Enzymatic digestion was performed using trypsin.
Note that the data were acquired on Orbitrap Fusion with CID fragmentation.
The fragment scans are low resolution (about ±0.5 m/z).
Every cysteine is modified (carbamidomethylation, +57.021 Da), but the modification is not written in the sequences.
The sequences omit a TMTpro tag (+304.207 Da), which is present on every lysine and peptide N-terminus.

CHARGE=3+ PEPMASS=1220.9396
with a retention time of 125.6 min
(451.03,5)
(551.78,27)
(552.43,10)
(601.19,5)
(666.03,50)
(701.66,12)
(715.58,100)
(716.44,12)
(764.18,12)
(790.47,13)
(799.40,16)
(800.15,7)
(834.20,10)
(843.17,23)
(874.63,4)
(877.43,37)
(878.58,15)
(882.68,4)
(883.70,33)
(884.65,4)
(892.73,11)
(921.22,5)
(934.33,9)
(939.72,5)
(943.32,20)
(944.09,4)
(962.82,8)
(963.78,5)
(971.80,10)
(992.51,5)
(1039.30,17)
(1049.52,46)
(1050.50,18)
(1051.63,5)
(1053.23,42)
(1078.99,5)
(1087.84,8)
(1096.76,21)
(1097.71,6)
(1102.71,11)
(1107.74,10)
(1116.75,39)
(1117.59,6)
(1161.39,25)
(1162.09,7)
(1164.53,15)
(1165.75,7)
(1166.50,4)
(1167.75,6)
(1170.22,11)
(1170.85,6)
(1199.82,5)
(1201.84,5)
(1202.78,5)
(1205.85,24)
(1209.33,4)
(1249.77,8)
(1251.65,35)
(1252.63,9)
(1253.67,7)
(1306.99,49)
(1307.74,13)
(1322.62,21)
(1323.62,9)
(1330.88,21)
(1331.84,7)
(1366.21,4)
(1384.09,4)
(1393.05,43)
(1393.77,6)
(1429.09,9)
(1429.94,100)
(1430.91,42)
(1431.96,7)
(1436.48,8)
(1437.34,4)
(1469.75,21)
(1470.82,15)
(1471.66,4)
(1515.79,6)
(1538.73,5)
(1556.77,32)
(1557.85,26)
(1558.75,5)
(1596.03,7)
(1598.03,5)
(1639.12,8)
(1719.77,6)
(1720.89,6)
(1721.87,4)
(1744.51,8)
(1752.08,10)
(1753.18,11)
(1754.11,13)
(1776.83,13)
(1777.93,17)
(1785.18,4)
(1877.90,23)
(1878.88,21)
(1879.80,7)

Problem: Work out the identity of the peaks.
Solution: 451.03: b2^2, 666.03: b6^2, 715.58: b7^2, 764.18: b8^2, 790.47: y7, 843.17: b10^2, 877.43: y8, 878.58: y8 isotope, 882.68: b2-H2O, 883.70: b2-NH3 or b11-H2O^2, 892.73: b11^2, 939.72: y18^2, 943.32: b12^2, 971.80: b13^2, 992.51: y9, 1049.52: y10, 1050.50: y10 isotope, 1053.23: b14^2, 1087.84: b15-H2O^2, 1096.76: b15^2, 1102.71: b4, 1107.74: y22-H2O^2, 1116.75: y22^2, 1161.39: b16-H2O^2, 1164.53: y11, 1170.22: b16^2, 1201.84: b5, 1202.78: b5 isotope, 1205.85: b17^2, 1251.65: y12, 1252.63: y12 isotope, 1306.99: b19^2, 1322.62: y13, 1323.62: y13 isotope, 1330.88: b6, 1331.84: b6 isotope, 1393.05: b21^2, 1429.94: b7, 1430.91: b7 isotope, 1436.48: b22^2, 1469.75: y14, 1470.82: y14 isotope, 1538.73: y15-H2O, 1556.77: y15, 1557.85: y15 isotope, 1598.03: b9, 1639.12: b26^2, 1719.77: y16, 1720.89: y16 isotope, 1776.83: y17, 1777.93: y17 isotope, 1877.90: y18, 1878.88: y18 isotope

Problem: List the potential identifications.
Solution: KYSDVEVPASVTGYSFASDGDSGTCSPLR
Confidence in the match: 99%
Other contenders: none

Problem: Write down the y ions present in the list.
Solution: y7, y8, y9, y10, y11, y12, y13, y14, y15, y16, y17, y18 and y22.